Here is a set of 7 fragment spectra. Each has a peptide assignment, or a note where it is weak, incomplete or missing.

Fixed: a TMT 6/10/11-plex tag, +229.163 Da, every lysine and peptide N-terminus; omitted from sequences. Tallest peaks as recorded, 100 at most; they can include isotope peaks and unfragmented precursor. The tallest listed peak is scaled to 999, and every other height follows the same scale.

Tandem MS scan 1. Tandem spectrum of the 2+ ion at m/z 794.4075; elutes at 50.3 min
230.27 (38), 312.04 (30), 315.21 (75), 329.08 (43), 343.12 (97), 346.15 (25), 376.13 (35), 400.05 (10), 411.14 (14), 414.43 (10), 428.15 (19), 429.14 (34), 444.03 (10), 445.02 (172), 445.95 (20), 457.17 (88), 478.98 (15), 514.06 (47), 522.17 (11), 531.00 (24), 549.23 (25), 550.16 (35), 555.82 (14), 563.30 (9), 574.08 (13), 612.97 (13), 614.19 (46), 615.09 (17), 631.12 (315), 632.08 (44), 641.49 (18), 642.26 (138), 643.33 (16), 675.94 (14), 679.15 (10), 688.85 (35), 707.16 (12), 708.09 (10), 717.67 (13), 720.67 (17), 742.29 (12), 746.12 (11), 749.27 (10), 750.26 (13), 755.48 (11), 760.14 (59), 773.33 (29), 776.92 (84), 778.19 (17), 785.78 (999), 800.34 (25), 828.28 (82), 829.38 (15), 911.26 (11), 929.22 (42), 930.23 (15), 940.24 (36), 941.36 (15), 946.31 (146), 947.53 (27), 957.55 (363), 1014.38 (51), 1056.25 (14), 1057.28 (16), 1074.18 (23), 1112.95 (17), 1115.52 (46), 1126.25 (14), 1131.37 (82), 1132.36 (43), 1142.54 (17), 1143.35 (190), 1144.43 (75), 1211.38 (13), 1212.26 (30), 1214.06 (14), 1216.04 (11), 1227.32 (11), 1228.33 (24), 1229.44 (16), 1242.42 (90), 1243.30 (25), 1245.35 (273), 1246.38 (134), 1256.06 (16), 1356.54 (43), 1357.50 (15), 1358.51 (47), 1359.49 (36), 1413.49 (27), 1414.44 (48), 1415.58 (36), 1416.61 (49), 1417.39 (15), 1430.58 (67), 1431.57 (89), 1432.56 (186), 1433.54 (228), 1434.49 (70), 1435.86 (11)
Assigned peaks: y3 +NGR 346.15; y4 +V 445.02; y6 +GE 631.12; y7 +E 760.14; y8 +W 946.31; y10 +GQ 1131.37; y11 +N 1245.35; b1 +I 343.12; b2 +N 457.17; b3 +G 514.06; b4 +Q 642.26; b5 +W 828.28; b6 +E 957.55; b7 +G 1014.38; b8 +E 1143.35; b9 +V 1242.42; b10 +N 1356.54; b11 +G 1413.49; y3-NH3 329.08; y8-NH3 929.22; y11-NH3 1228.33; b6-NH3 940.24; a1 315.21; a2 429.14; a5 800.34; y4 M+1 445.95; y6 M+1 632.08; b4 M+1 643.33; b5 M+1 829.38; y8-NH3 M+1 930.23; b6-NH3 M+1 941.36; y10 M+1 1132.36; b8 M+1 1144.43; y11-NH3 M+1 1229.44; b9 M+1 1243.30; y11 M+1 1246.38; b10 M+1 1357.50
Interpretation: INGQWEGEVNGR - confident
Monoisotopic mass: 1586.8004 Da
Precursor error: +0.0 ppm
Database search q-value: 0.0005
Species: Homo sapiens
Order not fixed by the main ion series: none

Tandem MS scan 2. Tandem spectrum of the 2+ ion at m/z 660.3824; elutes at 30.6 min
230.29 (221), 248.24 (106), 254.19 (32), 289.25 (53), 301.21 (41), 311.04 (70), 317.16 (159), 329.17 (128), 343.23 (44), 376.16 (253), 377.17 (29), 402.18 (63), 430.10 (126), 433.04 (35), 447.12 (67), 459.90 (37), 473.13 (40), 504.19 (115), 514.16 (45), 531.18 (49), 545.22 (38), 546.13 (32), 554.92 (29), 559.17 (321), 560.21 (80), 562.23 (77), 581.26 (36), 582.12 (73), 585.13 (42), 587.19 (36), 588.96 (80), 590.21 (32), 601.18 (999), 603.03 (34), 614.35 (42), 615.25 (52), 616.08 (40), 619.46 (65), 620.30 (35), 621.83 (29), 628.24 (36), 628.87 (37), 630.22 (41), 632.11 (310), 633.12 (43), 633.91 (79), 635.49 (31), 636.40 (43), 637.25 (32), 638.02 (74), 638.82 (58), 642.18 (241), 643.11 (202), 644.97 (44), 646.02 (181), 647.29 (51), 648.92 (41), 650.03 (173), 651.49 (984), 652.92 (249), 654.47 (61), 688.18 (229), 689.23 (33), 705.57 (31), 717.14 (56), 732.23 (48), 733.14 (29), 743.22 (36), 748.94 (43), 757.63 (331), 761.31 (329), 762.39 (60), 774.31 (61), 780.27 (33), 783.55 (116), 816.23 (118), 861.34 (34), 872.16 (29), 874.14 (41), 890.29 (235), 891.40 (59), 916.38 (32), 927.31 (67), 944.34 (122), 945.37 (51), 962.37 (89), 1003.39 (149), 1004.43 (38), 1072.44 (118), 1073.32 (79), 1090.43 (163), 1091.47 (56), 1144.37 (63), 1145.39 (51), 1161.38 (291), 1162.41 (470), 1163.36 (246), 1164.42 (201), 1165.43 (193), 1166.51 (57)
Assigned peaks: y1 +K 376.16; y2 +Q 504.19; y3 +Q 632.11; y4 +E 761.31; y5 +E 890.29; y6 +I 1003.39; b1 +S 317.16; b2 +I 430.10; b3 +E 559.17; b4 +E 688.18; b5 +Q 816.23; b6 +Q 944.34; y3-NH3 615.25; b6-NH3 927.31; a2 402.18; a3 531.18; a6 916.38; prec-H2O^2 651.49; y1 M+1 377.17; b3 M+1 560.21; y3 M+1 633.12; b4 M+1 689.23; y4 M+1 762.39; y5 M+1 891.40; b6 M+1 945.37; y6 M+1 1004.43
Interpretation: SIEEQQK - confident
Monoisotopic mass: 1318.7498 Da
Precursor error: +0.3 ppm
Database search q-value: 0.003
Species: Homo sapiens
Order not fixed by the main ion series: none

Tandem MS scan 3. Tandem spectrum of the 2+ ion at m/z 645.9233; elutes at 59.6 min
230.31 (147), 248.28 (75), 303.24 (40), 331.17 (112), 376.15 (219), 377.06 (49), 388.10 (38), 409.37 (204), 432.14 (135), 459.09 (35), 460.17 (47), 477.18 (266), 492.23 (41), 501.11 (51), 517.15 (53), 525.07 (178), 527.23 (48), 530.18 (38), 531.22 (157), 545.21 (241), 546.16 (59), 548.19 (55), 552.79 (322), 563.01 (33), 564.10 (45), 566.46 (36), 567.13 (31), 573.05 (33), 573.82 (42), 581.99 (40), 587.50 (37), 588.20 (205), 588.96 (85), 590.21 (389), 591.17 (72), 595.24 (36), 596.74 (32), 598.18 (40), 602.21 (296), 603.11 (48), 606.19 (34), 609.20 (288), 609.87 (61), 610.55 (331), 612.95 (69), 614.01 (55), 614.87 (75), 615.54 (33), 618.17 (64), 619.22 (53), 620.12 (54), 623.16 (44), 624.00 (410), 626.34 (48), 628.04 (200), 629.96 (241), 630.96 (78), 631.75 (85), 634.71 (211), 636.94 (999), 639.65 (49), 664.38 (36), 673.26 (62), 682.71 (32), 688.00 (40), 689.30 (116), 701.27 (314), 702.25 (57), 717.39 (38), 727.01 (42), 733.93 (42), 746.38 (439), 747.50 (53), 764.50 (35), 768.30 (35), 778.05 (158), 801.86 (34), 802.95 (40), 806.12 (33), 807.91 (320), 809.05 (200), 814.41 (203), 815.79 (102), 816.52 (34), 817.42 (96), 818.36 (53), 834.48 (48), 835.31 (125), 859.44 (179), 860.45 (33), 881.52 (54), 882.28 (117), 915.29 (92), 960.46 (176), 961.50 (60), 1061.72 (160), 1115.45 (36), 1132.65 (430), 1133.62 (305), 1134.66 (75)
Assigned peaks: y1 +K 376.15; y2 +T 477.18; y3 +I 590.21; y4 +V 689.30; y5 +G 746.38; y6 +L 859.44; y7 +T 960.46; b1 +T 331.17; b2 +T 432.14; b3 +L 545.21; b4 +G 602.21; b5 +V 701.27; b6 +I 814.41; b7 +T 915.29; y2-NH3 460.17; b3-H2O 527.23; a3 517.15; a5 673.26; prec-H2O^2 636.94; y1 M+1 377.06; b3 M+1 546.16; y3 M+1 591.17; b4 M+1 603.11; b5 M+1 702.25; y5 M+1 747.50; y6 M+1 860.45; y7 M+1 961.50
Interpretation: TTLGVITK - confident
Monoisotopic mass: 1289.8324 Da
Precursor error: -0.3 ppm
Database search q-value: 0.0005
Species: Homo sapiens
Order not fixed by the main ion series: none

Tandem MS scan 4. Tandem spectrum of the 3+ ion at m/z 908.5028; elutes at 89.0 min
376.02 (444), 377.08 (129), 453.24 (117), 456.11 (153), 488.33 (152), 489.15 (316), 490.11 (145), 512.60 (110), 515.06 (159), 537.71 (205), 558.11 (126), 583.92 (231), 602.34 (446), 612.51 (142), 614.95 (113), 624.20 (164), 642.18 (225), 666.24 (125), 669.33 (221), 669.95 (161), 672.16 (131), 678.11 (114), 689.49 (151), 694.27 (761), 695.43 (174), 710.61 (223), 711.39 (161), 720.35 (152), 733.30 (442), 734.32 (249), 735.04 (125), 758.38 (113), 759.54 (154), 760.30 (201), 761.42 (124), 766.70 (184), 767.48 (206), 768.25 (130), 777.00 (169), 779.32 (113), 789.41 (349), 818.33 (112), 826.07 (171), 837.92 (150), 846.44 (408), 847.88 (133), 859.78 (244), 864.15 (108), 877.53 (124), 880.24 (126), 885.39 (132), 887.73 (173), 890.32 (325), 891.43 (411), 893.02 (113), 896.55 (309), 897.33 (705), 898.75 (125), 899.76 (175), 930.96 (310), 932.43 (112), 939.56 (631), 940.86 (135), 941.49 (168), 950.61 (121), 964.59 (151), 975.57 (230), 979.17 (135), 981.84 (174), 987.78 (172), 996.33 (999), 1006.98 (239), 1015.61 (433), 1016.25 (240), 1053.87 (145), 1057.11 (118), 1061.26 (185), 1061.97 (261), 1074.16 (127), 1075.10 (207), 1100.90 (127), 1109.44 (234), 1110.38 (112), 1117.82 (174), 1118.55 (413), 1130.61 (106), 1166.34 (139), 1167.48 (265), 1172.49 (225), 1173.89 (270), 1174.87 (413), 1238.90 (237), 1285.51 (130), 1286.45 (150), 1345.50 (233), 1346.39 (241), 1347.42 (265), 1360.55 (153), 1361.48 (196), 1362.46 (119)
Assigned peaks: none
Interpretation: no peptide assigned

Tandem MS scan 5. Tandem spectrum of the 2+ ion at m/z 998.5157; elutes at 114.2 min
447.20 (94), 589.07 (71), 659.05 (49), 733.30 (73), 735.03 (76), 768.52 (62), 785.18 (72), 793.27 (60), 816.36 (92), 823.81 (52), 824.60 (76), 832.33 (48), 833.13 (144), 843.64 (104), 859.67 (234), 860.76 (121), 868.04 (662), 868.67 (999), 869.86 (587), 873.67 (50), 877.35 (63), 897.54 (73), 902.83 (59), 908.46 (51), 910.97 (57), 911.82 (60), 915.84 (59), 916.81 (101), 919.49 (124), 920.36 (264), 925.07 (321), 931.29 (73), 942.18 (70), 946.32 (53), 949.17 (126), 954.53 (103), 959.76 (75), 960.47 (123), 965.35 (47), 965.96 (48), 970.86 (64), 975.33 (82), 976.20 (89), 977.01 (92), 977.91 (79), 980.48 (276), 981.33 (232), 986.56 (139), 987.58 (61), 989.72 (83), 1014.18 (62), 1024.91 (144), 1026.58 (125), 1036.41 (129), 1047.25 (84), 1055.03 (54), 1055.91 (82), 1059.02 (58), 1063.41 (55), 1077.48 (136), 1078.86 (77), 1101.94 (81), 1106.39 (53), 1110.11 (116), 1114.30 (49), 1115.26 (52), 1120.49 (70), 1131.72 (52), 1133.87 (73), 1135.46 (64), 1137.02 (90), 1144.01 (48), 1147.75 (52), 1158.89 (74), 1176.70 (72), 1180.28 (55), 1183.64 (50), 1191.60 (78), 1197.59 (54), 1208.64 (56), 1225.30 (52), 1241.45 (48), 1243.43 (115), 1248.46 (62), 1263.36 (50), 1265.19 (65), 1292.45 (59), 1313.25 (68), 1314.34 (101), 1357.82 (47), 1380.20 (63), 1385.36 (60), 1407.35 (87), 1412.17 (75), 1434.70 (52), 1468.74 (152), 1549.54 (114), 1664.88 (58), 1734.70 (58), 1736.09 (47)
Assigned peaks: y8 919.49; b6 816.36; b8 +NF 1077.48; b9 +N 1191.60; b13 1664.88; prec-H2O^2 989.72
Interpretation: LFVGGLNFNTDEQALE - leaning

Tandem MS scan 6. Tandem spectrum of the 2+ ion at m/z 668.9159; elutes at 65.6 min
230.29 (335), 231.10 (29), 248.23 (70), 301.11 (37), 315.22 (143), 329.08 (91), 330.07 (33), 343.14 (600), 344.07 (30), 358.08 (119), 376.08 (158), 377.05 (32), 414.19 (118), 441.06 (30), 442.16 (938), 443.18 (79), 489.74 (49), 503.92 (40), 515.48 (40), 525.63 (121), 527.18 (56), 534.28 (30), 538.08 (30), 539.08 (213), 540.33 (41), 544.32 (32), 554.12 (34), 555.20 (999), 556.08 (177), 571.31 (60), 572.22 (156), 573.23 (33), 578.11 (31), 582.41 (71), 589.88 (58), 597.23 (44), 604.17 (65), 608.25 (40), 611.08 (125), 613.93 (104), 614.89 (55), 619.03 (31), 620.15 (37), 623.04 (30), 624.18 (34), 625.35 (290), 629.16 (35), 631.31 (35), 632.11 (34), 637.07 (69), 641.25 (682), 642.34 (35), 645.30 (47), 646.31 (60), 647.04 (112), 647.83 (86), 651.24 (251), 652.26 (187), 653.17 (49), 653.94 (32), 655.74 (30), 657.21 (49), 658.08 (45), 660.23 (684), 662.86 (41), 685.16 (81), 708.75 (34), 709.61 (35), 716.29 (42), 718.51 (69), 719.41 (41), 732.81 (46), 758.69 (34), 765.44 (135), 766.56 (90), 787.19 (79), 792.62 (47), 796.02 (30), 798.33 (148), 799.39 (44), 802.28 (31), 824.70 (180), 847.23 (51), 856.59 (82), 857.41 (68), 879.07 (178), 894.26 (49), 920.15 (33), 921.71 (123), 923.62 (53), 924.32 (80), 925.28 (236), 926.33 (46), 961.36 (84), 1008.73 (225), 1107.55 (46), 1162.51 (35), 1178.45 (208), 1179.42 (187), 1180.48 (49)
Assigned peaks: y1 +K 376.08; y2 +Y 539.08; y4 +LI 765.44; b1 +V 329.08; b3 +NE 572.22; b4 +L 685.16; b5 +I 798.33; b6 +Y 961.36; y1-H2O 358.08; b3-H2O 554.12; b3-NH3 555.20; a1 301.11; a3 544.32; prec-H2O^2 660.23; y1 M+1 377.05; b3-NH3 M+1 556.08; b3 M+1 573.23; b5 M+1 799.39
Interpretation: VNELIYK - confident
Monoisotopic mass: 1335.8168 Da
Precursor error: +0.3 ppm
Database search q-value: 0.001
Species: Homo sapiens
Order not fixed by the main ion series: N2-E3

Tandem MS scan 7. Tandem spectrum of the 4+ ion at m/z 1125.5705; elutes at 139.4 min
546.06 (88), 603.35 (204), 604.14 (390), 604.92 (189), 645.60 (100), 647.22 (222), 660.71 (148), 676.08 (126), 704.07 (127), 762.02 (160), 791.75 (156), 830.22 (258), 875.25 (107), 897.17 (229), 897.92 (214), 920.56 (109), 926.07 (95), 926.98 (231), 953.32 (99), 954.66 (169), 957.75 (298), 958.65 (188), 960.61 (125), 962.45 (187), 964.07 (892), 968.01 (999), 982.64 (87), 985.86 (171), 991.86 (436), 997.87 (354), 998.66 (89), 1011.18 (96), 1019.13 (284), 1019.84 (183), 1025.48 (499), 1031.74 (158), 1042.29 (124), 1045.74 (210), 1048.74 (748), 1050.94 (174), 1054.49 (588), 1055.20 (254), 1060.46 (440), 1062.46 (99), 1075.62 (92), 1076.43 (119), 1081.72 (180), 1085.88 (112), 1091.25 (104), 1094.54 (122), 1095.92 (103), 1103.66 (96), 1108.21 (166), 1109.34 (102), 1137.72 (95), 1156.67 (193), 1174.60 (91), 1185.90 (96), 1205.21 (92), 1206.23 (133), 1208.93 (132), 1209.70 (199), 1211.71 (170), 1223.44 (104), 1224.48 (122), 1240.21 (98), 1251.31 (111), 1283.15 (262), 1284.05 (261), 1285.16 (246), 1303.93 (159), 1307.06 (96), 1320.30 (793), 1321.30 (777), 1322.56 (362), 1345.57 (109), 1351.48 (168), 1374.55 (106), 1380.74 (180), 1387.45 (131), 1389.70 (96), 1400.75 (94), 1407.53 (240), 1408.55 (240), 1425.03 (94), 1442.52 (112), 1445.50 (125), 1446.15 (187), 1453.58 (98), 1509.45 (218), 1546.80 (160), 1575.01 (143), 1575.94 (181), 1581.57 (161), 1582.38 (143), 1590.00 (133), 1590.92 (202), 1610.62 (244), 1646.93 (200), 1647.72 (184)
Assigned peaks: y5 546.06; y6 +T 647.22; y8 +LD 875.25; y9 +S 962.45; y12 +SSS 1223.44; y13 +P 1320.30; y14 +S 1407.53; y25^2 1283.15; y30^2 1646.93; b6^2 604.14; b8^2 +GS 676.08; b11^2 +PEK 968.01; b20^2 1445.50; b20^3 964.07; b23^2 +TTS 1590.00; b23^3 1060.46; y13 M+1 1321.30; y14 M+1 1408.55
Interpretation: KPLFFDGSPEKPPEDDSDSLTTSPSSSSLDTWGAGR selected as M+1 - confident
Monoisotopic mass: 4497.2432 Da
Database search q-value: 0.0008
Species: Homo sapiens
Order not fixed by the main ion series: K1-D6, G7-S8, P9-K11, P12-L20, L29-D30, W32-R36

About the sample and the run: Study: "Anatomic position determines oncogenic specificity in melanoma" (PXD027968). The sample was taken from Homo sapiens. Experimental condition: strain: WM3918; material: melanoma cells; genotype: CRKL overexpression; extract: anti-V5 immunoprecipitation; multiplexed groups: V5-tagged CRKL bait (6 replicates) and untagged CRKL control (5 replicates). Digestion of the proteins employed trypsin. Mass spectrometer Orbitrap Fusion Lumos, fragmentation CID. Fragment m/z values are accurate only to about 0.5.